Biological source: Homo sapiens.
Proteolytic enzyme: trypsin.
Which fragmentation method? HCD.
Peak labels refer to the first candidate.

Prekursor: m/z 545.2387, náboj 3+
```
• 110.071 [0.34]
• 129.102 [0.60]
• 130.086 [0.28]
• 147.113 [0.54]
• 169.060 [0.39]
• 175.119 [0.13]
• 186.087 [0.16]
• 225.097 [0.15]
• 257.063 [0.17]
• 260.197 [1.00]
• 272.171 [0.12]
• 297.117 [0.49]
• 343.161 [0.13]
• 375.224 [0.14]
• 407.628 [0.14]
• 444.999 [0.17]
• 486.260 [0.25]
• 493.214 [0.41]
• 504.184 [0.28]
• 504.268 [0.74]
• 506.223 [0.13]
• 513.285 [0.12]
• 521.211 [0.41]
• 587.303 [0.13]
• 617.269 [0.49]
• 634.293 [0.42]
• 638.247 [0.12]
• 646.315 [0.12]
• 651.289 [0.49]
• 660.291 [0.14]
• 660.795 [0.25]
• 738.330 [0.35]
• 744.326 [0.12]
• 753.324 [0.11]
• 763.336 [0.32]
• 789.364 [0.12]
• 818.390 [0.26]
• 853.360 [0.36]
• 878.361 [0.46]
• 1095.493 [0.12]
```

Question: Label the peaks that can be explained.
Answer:
y1: 147.113
y2: 260.197
y3: 375.224
y4: 504.268
y6: 738.330
y7: 853.360
y9: 1095.493
y11^2: 660.291
y1-H2O: 129.102
y1-NH3: 130.086
y4-H2O: 486.260
y5-CH4SO: 587.303
y7-CH4SO: 789.364
y11-H2O^2: 651.289
y13-NH3^2: 744.326
b2-H2O: 169.060
b3-H2O: 297.117
b5-H2O: 521.211
b6-H2O: 634.293
b7-H2O: 763.336
b8-H2O: 878.361
GQ internal: 186.087
SH internal: 225.097
Imm-H: 110.071

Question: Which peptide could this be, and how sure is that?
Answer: EGQSHLEDSM[Oxidation]EDLK, 0.99